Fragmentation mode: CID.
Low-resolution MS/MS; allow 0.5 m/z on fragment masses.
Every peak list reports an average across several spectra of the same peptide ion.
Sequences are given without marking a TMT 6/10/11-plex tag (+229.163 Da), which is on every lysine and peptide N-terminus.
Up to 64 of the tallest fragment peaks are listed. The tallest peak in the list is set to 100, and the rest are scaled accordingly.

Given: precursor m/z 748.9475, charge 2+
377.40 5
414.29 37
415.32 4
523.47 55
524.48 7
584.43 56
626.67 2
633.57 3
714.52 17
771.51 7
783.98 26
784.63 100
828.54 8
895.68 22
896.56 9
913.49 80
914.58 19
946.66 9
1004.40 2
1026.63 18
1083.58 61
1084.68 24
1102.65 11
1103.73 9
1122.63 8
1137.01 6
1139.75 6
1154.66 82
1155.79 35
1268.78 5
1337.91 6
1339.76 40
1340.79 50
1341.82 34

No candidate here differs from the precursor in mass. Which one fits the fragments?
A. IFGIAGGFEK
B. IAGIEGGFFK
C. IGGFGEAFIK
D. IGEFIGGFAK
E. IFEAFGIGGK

B, which is IAGIEGGFFK. The b and y ion matches total 1 for A, 8 for B, 1 for C, 1 for D and 1 for E.

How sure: 99%
Assigned peaks:
  784.63 y5
  1154.66 y9
  913.49 y6
  1083.58 y8
  584.43 b4
  523.47 y2
  414.29 b2
  1155.79 y9 13C
  1084.68 y8 13C
  914.58 y6 13C
  1026.63 y7
  946.66 a8
  524.48 y2 13C
  415.32 b2 13C